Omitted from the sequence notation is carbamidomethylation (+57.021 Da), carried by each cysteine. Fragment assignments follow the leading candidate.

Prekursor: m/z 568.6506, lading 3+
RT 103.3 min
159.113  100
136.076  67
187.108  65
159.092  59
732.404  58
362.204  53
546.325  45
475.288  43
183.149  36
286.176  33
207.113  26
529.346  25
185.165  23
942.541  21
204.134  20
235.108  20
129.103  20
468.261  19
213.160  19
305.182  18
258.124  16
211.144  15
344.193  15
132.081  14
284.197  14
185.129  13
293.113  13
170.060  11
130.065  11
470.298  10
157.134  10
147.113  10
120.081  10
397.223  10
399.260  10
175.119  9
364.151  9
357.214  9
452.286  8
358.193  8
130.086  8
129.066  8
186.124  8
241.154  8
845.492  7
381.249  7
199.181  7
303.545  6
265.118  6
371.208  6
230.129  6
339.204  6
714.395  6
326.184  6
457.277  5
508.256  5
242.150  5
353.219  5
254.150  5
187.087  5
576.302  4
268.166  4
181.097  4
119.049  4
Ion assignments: a2 159.11, imm(Y) 136.08, b2 187.11, imm(W) 159.09, y7 732.40, y4 362.20, y6 546.33, y5 475.29, internal-PI-CO 183.15, b3 286.18, internal-AY-CO 207.11, internal-VI-CO 185.17, y9 942.54, y2 204.13, internal-AY 235.11, y1-H2O 129.10, internal-PIWA 468.26, internal-VI 213.16, y3 305.18, internal-WA 258.12, internal-PI 211.14, y4-H2O 344.19, internal-VIA 284.20, internal-IA 185.13, internal-YE 293.11, b5 470.30, internal-IA-CO 157.13, y1 147.11, internal-PIW 397.22, b4 399.26, internal-AYE 364.15, b5-H2O 452.29, y7-NH3^2 358.19, y1-NH3 130.09, y2-H2O 186.12, y8 845.49, b4-H2O 381.25, internal-YE-CO 265.12, internal-IWA 371.21, internal-WA-CO 230.13, y7-H2O 714.40, y5-H2O 457.28, internal-AIG 242.15, b3-H2O 268.17
Best candidate: SVVIAYEPIWAIGTGK
ID confidence: confident
Could also be: none close
Matched intensity: 86%
Cleavages seen: 13 of 15
Order not fixed by the main ion series: S1-V2, Y6-E7

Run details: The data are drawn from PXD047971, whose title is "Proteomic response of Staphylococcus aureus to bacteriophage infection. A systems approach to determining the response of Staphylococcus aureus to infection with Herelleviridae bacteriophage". Material from Staphylococcus aureus was analysed. The enzyme used for digestion was trypsin. The spectra were recorded on Q Exactive HF.